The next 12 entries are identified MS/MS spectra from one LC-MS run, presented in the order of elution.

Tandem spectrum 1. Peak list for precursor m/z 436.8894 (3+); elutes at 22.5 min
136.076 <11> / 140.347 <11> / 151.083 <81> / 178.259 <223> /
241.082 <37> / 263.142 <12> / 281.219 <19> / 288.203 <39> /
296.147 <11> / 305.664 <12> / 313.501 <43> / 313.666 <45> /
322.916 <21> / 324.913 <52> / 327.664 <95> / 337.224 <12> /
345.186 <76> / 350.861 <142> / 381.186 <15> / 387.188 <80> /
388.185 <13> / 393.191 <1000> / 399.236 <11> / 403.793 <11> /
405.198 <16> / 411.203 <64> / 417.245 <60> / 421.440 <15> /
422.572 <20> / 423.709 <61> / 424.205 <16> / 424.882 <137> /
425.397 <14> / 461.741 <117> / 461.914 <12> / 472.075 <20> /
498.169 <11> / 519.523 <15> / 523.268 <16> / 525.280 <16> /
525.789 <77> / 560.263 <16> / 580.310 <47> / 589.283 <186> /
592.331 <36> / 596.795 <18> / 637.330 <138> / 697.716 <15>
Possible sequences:
1. EEKREGYERL (near certain, 99%)
Fragment matches: 136.076: imm Y; 241.082: b2-H2O; 263.142: b4-H2O^2; 288.203: y2; 327.664: b5-H2O^2; 350.861: y8^3; 387.188: b3; 399.236: y3-H2O; 417.245: y3; 461.741: y7^2; 525.280: b4-H2O; 525.789: y8^2; 580.310: y4; 589.283: b9^2; 637.330: y5

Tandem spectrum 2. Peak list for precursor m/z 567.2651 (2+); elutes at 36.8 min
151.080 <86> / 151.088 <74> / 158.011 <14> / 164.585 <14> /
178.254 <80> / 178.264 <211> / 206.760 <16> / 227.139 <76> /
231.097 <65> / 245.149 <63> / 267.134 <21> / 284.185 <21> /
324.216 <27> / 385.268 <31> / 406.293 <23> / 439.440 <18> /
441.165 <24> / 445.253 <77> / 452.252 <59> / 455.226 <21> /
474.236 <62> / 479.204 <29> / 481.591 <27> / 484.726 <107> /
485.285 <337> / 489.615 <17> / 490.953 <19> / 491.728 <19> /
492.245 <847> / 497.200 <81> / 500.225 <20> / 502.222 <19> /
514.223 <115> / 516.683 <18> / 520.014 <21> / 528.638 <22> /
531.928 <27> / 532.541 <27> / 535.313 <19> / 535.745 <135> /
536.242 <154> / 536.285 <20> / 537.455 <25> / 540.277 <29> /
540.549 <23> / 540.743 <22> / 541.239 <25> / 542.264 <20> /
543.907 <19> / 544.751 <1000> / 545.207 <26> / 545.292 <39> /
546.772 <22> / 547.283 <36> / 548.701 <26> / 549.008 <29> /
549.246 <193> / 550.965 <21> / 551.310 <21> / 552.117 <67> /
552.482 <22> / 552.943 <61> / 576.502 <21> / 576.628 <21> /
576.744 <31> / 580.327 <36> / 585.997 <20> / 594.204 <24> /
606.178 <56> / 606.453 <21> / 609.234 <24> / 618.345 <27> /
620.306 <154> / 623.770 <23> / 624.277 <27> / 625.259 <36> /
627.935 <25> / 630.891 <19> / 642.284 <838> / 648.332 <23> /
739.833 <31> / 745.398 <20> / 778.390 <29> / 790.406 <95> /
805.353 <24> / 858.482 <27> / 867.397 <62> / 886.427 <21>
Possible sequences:
1. QEQGAQPQTF (very likely, 90%)
Fragment matches: 267.134: y2; 455.226: int(QPQT); 474.236: y4-H2O; 492.245: y4; 497.200: b5-NH3; 514.223: b5; 620.306: y5; 624.277: b6-H2O; 625.259: b6-NH3; 642.284: b6; 867.397: b8

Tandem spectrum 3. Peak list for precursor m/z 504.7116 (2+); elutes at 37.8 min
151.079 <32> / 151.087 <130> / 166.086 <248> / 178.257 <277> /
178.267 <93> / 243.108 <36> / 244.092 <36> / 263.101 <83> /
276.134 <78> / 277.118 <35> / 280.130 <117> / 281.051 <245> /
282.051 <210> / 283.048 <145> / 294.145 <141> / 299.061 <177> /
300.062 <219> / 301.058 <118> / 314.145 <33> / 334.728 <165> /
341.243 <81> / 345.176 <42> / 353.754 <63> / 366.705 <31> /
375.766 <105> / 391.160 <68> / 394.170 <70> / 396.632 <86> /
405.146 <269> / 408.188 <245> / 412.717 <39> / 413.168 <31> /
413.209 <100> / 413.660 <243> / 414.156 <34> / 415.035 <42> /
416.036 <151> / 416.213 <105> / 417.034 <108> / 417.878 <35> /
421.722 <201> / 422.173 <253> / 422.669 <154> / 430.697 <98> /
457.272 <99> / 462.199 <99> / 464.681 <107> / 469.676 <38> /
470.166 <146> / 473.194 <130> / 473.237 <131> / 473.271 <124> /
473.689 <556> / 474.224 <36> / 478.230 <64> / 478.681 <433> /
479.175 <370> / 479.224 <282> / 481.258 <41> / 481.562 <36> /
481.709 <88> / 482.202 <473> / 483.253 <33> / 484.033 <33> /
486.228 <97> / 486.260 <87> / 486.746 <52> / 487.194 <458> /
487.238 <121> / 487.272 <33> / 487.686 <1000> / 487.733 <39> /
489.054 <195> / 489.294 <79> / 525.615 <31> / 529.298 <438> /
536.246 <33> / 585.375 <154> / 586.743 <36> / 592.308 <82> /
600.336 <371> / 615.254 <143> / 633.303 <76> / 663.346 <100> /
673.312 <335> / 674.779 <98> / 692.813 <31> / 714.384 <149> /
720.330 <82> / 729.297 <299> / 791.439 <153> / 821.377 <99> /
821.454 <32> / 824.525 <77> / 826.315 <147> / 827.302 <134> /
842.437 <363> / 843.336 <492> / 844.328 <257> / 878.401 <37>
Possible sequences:
1. NEHSFNNF (very likely, 85%)
2. none of these (long shot, 15%)
Fragment matches: 166.086: y1; 244.092: b2; 263.101: y2-NH3; 280.130: y2; 394.170: y3; 413.168: b7-H2O^2; 413.660: b7-NH3^2; 422.173: b7^2; 615.254: b5; 729.297: b6; 826.315: b7-NH3; 843.336: b7
Another precursor seems to contribute: SEKALANQF, 2+, precursor 504.26. Ions: 294.145: y2; 345.176: b3; 408.188: y3; 416.213: b4; 479.224: y4; 529.298: b5; 592.308: y5; 600.336: b6; 663.346: y6; 714.384: b7; 791.439: y7; 842.437: b8

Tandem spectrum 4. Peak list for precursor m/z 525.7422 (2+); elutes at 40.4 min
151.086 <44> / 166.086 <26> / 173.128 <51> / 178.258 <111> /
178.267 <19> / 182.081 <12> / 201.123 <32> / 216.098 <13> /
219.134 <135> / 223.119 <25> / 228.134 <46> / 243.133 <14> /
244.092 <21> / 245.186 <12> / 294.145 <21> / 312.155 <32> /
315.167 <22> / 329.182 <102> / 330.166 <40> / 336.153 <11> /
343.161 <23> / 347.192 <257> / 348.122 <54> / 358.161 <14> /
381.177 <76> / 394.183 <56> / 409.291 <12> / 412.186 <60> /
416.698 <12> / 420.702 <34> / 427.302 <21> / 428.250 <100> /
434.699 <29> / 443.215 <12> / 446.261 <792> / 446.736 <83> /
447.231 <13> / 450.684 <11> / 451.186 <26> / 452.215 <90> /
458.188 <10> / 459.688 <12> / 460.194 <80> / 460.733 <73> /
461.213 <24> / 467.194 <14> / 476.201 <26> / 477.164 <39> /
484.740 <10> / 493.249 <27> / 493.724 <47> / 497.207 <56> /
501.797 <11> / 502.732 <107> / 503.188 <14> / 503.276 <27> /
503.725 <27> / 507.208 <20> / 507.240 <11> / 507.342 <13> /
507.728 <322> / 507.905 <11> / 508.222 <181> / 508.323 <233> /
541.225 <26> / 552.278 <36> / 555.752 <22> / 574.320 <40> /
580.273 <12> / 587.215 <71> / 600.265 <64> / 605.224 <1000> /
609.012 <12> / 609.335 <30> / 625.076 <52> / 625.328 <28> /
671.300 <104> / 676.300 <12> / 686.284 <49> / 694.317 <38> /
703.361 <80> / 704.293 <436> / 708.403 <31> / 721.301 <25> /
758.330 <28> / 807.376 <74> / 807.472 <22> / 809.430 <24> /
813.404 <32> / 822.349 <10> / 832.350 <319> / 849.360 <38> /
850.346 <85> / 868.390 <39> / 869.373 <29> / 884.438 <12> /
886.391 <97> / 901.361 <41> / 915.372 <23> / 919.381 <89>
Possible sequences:
1. AEM(+15.99)EGAVQSI (near certain, 99%)
Fragment matches: 201.123: y2-H2O; 216.098: int(QS); 219.134: y2; 228.134: int(VQ); 315.167: int(VQS); 329.182: y3-H2O; 330.166: y3-NH3; 347.192: y3; 348.122: b3; 428.250: y4-H2O; 446.261: y4; 477.164: b4; 541.225: b6-CH4SO; 574.320: y6; 587.215: b6-H2O; 605.224: b6; 676.300: a7; 686.284: b7-H2O; 703.361: y7; 704.293: b7; 832.350: b8; 919.381: b9

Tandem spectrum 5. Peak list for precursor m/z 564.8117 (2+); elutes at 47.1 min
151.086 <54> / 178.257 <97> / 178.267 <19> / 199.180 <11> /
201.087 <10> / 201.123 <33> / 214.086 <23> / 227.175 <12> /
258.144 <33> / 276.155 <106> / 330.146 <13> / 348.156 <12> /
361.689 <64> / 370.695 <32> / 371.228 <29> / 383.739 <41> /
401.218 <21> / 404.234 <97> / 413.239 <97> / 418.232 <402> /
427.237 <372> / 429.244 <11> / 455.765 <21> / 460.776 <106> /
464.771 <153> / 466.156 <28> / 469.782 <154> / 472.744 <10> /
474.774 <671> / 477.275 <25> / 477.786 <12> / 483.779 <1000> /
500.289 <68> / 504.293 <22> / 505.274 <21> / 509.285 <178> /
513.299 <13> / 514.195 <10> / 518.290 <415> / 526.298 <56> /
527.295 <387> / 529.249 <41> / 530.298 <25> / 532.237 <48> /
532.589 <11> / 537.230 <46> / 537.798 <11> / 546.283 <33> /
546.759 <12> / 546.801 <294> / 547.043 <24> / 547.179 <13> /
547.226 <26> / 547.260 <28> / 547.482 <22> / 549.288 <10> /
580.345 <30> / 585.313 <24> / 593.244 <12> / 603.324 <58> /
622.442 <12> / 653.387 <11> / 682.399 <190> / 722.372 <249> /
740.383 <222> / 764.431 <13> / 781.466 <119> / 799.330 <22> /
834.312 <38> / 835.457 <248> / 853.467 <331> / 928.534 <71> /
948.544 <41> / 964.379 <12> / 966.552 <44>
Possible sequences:
1. EAFVRHILSG (near certain, 99%)
Fragment matches: 199.180: int(IL-CO); 201.087: b2; 201.123: int(LS); 227.175: int(IL); 258.144: y3-H2O; 276.155: y3; 330.146: b3-H2O; 348.156: b3; 361.689: b6-H2O^2; 370.695: b6^2; 371.228: y4-H2O; 418.232: b7-H2O^2; 427.237: b7^2; 455.765: y8-H2O^2; 464.771: y8^2; 474.774: b8-H2O^2; 483.779: b8^2; 500.289: y9^2; 518.290: b9-H2O^2; 526.298: y5; 527.295: b9^2; 585.313: b5-H2O; 603.324: b5; 682.399: y6; 722.372: b6-H2O; 740.383: b6; 781.466: y7; 835.457: b7-H2O; 853.467: b7; 928.534: y8; 948.544: b8-H2O; 966.552: b8

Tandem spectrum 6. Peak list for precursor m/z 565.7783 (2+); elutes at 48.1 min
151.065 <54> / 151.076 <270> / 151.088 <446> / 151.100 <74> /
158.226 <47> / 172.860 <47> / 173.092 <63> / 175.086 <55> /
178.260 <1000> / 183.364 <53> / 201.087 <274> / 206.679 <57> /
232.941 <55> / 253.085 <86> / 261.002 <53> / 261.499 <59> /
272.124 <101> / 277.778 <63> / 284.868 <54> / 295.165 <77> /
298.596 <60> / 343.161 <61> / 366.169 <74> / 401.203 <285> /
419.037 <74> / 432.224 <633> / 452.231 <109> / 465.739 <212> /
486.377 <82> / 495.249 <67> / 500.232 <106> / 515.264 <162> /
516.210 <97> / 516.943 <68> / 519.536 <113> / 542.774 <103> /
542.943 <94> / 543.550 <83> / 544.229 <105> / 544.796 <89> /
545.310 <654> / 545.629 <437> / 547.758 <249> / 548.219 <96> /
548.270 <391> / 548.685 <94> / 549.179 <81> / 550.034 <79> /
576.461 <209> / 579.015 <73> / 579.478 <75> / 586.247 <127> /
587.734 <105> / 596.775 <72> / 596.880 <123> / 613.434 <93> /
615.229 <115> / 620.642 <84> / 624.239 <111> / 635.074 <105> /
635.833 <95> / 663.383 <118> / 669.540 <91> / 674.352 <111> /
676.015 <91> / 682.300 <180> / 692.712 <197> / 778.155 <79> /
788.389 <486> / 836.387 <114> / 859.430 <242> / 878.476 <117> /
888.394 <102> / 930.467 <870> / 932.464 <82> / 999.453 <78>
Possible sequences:
1. AEAANEIHYI (near certain, 99%)
Fragment matches: 173.092: a2; 201.087: b2; 272.124: b3; 295.165: y2; 343.161: b4; 432.224: y3; 465.739: y8^2; 500.232: b9^2; 545.310: y4; 586.247: b6; 674.352: y5; 682.300: b7-NH3; 788.389: y6; 836.387: b8; 859.430: y7; 930.467: y8; 999.453: b9

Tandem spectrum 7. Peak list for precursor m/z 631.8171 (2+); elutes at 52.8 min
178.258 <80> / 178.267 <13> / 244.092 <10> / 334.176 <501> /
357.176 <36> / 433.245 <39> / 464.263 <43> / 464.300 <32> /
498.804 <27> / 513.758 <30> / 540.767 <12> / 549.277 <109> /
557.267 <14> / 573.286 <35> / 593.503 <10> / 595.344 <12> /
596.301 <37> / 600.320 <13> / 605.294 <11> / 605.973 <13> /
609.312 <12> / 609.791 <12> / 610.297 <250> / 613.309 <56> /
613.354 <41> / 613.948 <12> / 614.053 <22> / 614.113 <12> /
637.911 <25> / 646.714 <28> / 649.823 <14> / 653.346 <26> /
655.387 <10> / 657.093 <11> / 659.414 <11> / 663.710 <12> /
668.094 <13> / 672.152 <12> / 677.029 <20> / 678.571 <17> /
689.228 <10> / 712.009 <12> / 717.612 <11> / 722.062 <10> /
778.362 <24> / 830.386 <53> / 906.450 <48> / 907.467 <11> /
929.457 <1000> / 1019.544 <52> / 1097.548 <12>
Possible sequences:
1. NEIKSEEVPAF (near certain, 99%)
Fragment matches: 244.092: b2; 334.176: y3; 357.176: b3; 433.245: y4; 513.758: b9^2; 540.767: b10-NH3^2; 549.277: b10^2; 778.362: y7; 830.386: b7; 906.450: y8; 929.457: b8; 1019.544: y9; 1097.548: b10

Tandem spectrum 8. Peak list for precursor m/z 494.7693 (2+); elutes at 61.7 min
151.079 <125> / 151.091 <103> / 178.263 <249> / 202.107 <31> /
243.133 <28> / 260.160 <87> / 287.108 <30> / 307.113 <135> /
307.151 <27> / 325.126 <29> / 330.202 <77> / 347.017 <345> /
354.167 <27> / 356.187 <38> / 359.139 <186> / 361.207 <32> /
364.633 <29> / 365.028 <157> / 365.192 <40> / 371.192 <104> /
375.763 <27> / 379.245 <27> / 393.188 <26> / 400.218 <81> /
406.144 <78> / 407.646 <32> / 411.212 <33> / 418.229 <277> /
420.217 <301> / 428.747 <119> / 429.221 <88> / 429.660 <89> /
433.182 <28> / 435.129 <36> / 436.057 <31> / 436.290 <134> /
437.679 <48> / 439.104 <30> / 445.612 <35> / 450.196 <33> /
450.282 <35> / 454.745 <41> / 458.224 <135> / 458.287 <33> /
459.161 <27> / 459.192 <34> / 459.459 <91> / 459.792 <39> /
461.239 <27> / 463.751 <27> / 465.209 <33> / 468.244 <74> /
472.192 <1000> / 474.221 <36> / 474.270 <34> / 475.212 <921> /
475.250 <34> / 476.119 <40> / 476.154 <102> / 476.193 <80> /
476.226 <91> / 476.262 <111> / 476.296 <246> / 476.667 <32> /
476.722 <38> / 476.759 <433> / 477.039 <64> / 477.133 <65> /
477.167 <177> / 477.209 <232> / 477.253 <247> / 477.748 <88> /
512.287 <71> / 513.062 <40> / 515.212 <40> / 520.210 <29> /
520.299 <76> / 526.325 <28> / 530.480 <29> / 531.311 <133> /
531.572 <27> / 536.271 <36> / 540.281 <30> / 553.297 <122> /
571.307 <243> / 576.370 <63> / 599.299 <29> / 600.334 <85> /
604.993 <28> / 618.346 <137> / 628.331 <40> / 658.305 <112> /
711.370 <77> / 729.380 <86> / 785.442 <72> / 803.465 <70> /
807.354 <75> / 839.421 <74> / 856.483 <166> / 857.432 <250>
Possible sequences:
1. QEISIGTQI (near certain, 99%)
Fragment matches: 243.133: y2-NH3; 260.160: y2; 354.167: b3-NH3; 361.207: y3; 371.192: b3; 400.218: y4-H2O; 418.229: y4; 458.224: b4; 531.311: y5; 553.297: b5-H2O; 571.307: b5; 600.334: y6-H2O; 618.346: y6; 628.331: b6; 711.370: b7-H2O; 729.380: b7; 839.421: b8-H2O; 857.432: b8

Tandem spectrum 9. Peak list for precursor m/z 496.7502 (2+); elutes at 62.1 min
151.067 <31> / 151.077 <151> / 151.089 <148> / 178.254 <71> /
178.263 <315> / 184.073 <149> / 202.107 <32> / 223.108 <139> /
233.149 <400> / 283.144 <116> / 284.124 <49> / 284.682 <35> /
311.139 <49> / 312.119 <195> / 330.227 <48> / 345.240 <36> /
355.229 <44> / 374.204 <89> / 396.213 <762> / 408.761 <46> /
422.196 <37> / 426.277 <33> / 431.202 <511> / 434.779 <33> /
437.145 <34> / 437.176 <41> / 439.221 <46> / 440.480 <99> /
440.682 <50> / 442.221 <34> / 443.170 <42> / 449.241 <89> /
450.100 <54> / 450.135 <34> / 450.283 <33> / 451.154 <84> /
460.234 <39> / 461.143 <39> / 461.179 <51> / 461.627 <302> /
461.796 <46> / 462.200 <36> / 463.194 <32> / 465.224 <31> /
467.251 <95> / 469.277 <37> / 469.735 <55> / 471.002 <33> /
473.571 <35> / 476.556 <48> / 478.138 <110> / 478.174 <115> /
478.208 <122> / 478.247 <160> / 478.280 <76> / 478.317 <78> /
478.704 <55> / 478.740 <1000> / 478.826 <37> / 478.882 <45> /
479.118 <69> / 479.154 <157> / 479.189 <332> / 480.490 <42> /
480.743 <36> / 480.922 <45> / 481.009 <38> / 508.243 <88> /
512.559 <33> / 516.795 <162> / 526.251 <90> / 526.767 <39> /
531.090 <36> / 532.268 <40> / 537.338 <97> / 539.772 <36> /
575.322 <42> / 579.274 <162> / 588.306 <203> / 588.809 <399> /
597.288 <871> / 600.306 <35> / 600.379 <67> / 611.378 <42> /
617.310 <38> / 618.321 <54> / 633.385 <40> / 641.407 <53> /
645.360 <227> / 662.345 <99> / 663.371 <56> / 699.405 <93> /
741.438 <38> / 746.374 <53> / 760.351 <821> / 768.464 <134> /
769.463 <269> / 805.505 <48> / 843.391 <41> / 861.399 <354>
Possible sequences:
1. EEAPVAYTL (near certain, 99%)
Fragment matches: 233.149: y2; 312.119: b3-H2O; 396.213: y3; 449.241: y4-H2O; 467.251: y4; 508.243: b5-H2O; 526.251: b5; 579.274: b6-H2O; 597.288: b6; 645.360: y6-H2O; 663.371: y6; 760.351: b7; 843.391: b8-H2O; 861.399: b8

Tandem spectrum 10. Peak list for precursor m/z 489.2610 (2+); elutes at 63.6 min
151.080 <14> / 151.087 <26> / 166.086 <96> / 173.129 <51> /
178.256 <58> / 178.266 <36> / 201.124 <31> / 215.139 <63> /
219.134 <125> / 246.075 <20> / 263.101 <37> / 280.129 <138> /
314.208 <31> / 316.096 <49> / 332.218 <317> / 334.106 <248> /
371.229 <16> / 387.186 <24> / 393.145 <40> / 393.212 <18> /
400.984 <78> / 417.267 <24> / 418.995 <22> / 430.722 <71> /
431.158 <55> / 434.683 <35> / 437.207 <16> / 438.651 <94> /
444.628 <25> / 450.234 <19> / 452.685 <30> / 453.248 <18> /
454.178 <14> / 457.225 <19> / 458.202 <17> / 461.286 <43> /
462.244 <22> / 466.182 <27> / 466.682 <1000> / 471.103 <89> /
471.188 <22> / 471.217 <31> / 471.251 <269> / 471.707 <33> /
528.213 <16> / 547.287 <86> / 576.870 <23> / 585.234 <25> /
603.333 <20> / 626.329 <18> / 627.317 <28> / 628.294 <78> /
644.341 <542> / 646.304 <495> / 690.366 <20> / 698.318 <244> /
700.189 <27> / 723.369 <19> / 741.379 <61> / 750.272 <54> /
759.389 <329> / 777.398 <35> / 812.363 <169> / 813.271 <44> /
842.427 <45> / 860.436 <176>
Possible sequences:
1. SLSSDGVLTV (near certain, 99%)
Fragment matches: 173.129: a2; 201.124: b2; 219.134: y2; 314.208: y3-H2O; 332.218: y3; 371.229: int(GVLT); 603.333: y6; 628.294: b7-H2O; 646.304: b7; 690.366: y7; 741.379: b8-H2O; 759.389: b8; 777.398: y8; 842.427: b9-H2O; 860.436: b9
Another precursor seems to contribute: GEM(+15.99)PPGLNF, 2+, precursor 489.22. Ions: 166.086: y1; 280.129: y2; 334.106: b3; 393.212: y3; 431.158: b4; 450.234: y4; 528.213: b5; 547.287: y5; 585.234: b6; 644.341: y6; 698.318: b7; 812.363: b8

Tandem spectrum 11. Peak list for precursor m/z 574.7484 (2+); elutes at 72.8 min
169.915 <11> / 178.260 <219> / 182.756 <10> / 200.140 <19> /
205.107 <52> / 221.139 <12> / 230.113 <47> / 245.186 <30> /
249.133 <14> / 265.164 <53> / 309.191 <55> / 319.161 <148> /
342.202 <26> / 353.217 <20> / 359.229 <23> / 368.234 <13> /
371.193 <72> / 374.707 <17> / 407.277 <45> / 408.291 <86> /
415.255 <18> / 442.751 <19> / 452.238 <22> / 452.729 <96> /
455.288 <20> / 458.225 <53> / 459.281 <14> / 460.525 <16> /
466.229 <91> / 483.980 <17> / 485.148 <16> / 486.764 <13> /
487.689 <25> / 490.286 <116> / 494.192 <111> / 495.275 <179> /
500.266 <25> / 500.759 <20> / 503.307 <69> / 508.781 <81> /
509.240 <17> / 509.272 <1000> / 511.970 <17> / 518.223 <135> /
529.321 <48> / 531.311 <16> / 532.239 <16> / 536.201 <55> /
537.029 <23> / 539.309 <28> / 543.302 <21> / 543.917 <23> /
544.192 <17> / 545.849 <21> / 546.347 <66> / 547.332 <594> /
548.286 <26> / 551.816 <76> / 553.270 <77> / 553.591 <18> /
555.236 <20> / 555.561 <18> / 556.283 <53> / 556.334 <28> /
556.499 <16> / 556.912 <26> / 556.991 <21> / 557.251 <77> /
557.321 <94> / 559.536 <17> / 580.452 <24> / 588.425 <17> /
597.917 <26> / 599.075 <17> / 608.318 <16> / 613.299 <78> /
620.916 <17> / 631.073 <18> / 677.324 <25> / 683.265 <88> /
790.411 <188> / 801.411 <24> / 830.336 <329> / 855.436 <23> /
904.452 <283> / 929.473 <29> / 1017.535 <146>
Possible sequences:
1. DEYQFFTQA (very likely, 90%)
Fragment matches: 319.161: y3; 466.229: y4; 536.201: b4; 613.299: y5; 683.265: b5; 830.336: b6
Another precursor seems to contribute: RYLDEINLL, 2+, precursor 574.82. Ions: 245.186: y2; 359.229: y3; 548.286: b4; 677.324: b5; 790.411: b6; 904.452: b7; 1017.535: b8

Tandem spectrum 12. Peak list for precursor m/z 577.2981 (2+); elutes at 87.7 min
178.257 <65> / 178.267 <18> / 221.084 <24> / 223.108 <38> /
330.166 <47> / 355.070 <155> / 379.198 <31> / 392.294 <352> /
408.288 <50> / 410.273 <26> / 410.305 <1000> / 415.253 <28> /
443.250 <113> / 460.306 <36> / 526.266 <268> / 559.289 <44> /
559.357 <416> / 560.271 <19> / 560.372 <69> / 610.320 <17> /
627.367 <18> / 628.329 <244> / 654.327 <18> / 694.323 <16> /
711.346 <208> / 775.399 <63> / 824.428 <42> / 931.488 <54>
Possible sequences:
1. SELIGQFGVGF (near certain, 99%)
Fragment matches: 223.108: y2; 330.166: b3; 379.198: y4; 415.253: a4; 443.250: b4; 526.266: y5; 610.320: b6-H2O; 628.329: b6; 654.327: y6; 694.323: y7-NH3; 711.346: y7; 775.399: b7; 824.428: y8; 931.488: b9

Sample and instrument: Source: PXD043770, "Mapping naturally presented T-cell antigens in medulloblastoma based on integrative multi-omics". The biological material was derived from Homo sapiens. Sample conditions: material: brain tumor tissue; clinical group: medulloblastoma; extract: HLA class I immunoprecipitation (W6/32). Data were acquired on peptides that had not been treated with a protease. Setup: Orbitrap Fusion Lumos, CID.